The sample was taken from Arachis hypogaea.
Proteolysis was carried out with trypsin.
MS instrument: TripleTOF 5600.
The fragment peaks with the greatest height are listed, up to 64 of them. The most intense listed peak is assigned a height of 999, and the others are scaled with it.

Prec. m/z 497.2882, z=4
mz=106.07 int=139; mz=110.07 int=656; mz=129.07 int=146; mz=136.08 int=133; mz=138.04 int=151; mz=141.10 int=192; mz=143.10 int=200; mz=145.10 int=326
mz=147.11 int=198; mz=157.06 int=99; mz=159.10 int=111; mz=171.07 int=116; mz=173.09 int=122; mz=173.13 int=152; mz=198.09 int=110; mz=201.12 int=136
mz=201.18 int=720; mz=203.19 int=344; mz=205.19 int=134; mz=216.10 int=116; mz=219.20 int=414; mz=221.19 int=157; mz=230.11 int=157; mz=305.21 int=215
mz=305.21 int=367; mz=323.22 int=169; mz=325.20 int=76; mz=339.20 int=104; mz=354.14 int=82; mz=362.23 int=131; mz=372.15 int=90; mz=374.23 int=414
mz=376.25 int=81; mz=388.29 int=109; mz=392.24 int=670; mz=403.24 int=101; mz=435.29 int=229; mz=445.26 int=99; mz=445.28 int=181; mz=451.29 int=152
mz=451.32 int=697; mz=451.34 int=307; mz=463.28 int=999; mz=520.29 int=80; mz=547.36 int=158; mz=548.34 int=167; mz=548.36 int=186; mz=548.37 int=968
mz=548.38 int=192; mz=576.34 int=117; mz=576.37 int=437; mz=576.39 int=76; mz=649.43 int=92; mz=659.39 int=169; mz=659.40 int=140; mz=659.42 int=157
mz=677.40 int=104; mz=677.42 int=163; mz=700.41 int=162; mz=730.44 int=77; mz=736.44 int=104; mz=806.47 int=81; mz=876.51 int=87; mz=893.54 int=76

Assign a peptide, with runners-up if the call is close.
(itraq8)-SAITAGASSSLSTPK(itraq8) (confidence 0.99)

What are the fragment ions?
y1 +K(itraq8) 451.32 | y2 +P 548.37 | y3 +T 649.43 | y4 +S 736.44 | b1 +(itraq8)-S 392.24 | b2 +A 463.28 | b3 +I 576.37 | b4 +T 677.42 | b7 +AGA 876.51 | b2-H2O 445.28 | b4-H2O 659.40 | b5-H2O 730.44 | a2 435.29 | int GAS-H2O 198.09 | int GAS 216.10 | int TAG 230.11 | cleaved tag 305.21

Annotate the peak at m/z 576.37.
Ion b3 is the peak at m/z 576.37: the first 3 residues (SAI), charge 1+.

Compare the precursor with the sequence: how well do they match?
The error is -0.9 ppm, given a calculated m/z of 497.2886.